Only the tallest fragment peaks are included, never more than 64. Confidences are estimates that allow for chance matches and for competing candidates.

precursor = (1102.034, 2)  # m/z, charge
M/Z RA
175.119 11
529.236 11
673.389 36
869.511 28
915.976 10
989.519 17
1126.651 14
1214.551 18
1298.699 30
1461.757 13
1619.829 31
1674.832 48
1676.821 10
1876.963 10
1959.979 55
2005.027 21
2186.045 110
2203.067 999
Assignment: NEERPQGQFQPGQQGLFSR (90%)
Modifications: none
Monoisotopic mass: 2202.0566 Da
Explained intensity: 79%
Backbone bonds with an ion: 5 of 18
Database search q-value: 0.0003
From protein: Chaperone protein DnaJ (dnaJ2, A0ABY3Z798)
Position in protein: 352-370
Protein's organism: Streptomyces rimosus
Order taken from the database: N1-E2, P5-Q10, P11-S18
Explained peaks: 175.119 (y1 +R), 989.519 (y9), 1674.832 (y15), 915.976 (y16++ +R), 1959.979 (y17 +E), 529.236 (b4), 1214.551 (b10), 2203.067 (p)

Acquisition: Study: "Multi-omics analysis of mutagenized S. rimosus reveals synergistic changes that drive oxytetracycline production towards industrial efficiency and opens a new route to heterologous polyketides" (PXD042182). The sample comes from Streptomyces rimosus subsp. rimosus. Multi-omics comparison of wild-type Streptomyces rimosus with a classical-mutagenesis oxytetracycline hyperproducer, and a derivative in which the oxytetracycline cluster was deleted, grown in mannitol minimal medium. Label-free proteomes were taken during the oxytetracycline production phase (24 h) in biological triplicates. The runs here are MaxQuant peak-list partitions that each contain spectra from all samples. Sample details: material: cells. Proteolysis: trypsin. The instrument used was Q Exactive HF. Fragments with a clear isotope pattern were recalculated as singly charged ions.